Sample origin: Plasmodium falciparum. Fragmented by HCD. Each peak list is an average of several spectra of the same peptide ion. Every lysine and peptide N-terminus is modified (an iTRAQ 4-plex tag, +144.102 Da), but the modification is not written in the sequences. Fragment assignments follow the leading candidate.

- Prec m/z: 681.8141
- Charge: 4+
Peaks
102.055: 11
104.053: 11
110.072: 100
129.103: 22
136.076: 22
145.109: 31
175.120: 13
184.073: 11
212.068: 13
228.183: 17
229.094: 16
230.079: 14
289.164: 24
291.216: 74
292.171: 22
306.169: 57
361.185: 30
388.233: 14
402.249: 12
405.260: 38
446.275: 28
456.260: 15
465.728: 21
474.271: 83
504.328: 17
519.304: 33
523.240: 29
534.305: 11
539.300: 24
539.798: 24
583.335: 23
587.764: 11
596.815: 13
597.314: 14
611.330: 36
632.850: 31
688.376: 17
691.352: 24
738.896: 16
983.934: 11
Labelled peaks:
- 291.216: y1
- 405.260: y2
- 519.304: y3
- 691.352: y5
- 539.300: y7++
- 596.815: y8++
- 983.934: y15++
- 361.185: b2
- 474.271: b3
- 611.330: b4
- 306.169: b4++
- 465.728: b7++
- 523.240: b8++
- 587.764: b9++
- 388.233: y2-NH3
- 456.260: b3-H2O
- 446.275: a3
- 583.335: a4
- 229.094: int(NN)
- 230.079: int(ND)
- 102.055: imm(E)
- 110.072: imm(H)
- 145.109: tag ion
- 539.798: y7++ isotope
- 597.314: y8++ isotope
Suggested sequence: ESIHFGDDEENDDKNGDNNK
P(correct): 99%
Also possible: none
Bond coverage: 13 of 19 | Residues whose order the peaks leave open: E1-S2, G6-D7, E10-D12, K14-N15, G16-D17